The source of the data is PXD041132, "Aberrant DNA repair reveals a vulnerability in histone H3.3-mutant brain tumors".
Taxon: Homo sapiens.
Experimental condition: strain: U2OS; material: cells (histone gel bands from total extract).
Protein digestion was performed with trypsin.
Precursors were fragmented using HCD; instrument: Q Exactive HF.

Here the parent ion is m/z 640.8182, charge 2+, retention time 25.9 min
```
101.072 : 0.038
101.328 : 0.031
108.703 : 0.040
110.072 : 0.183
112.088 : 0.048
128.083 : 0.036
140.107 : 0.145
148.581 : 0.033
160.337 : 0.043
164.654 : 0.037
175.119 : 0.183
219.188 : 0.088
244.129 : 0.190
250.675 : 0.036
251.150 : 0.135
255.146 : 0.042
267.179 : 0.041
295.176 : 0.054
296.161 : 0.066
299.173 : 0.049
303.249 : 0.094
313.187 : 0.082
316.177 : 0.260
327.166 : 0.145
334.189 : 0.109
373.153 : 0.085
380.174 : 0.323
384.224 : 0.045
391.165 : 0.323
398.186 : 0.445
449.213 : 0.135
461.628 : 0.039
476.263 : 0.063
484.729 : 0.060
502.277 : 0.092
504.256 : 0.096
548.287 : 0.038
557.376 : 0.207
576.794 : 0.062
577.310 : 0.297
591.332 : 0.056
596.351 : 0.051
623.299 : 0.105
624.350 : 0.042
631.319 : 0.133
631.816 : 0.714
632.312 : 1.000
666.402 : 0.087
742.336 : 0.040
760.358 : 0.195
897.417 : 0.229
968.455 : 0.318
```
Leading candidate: QK[+56.0262]AHEEANAAR
Estimated probability: 0.90
Modifications: propionylation on K2 | Theoretical neutral mass: 1279.6269 Da | Precursor error: -4.0 ppm | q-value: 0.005 | Observed mass: 1279.622 Da | Stretches of unproven order: A7-A10
Explained peaks: 175.12: y1 +R, 502.28: y5, 631.32: y6 +E, 760.36: y7 +E, 897.42: y8 +H, 449.21: y8 2+, 968.46: y9 +A, 484.73: y9 2+, 576.79: y10 2+ +K[+56.0262], 313.19: b2 +QK[+56.0262], 384.22: b3 +A, 295.18: b2-H2O, 296.16: b2-NH3, 504.26: b4-NH3, 101.07: a1, 631.82: prec-H2O 2+, 632.31: prec-NH3 2+, 110.07: H immonium, 112.09: R-NH3 immonium